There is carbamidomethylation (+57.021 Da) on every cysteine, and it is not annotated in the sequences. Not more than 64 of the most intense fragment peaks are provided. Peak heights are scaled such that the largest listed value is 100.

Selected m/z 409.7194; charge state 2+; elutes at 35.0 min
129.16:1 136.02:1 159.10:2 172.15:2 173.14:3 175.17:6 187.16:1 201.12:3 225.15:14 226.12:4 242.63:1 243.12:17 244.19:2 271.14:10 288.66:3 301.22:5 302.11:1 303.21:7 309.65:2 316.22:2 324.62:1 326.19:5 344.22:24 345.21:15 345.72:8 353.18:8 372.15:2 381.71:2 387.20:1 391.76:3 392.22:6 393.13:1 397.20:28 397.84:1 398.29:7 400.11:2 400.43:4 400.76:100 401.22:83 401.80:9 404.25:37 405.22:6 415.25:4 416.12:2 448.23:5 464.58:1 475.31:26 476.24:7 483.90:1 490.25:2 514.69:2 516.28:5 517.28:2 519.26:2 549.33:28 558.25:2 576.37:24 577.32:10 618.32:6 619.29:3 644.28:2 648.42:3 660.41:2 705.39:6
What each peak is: {"175.17": "y1", "225.15": "b2-H2O", "243.12": "b2", "288.66": "y5++", "303.21": "y2", "326.19": "b3-H2O", "344.22": "b3", "397.20": "b4-H2O", "400.76": "precursor-H2O++", "404.25": "y3", "405.22": "y3 M+1", "415.25": "b4", "475.31": "y4", "476.24": "y4 M+1", "516.28": "b5", "517.28": "b5 M+1", "558.25": "y5-H2O", "576.37": "y5", "577.32": "y5 M+1", "644.28": "b6"}
Ranking:
1. (+42.01)-SLTATQR	99%
Molecular formula: C33H59N11O13
Monoisotopic mass: 817.4294 Da
Error: -6.3 ppm
Intensity explained: 56%
Bonds covered: 5 of 6
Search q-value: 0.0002
Source protein: Dynactin subunit 6 (AB1Y20_013688, A0AB34IHC6)
Organism: Prymnesium parvum

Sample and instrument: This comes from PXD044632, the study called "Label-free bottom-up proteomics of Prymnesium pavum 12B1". Sampled organism(s): Prymnesium parvum. Lyophilized cells lysed in urea/SDS buffer, sonicated, reduced (DTT), alkylated (IAA), trypsin digested; nanoLC C18 (150 mm) 183-min gradient, Orbitrap Fusion positive mode, data-dependent HCD with ion-trap MS2. The sample: strain: 12B1; material: lyophilized cell pellet; extract: tryptic peptides (urea/SDS lysate). The digesting enzyme was trypsin. Spectra were recorded on Orbitrap Fusion using CID fragmentation. Expect fragment mass errors of up to 0.5 m/z.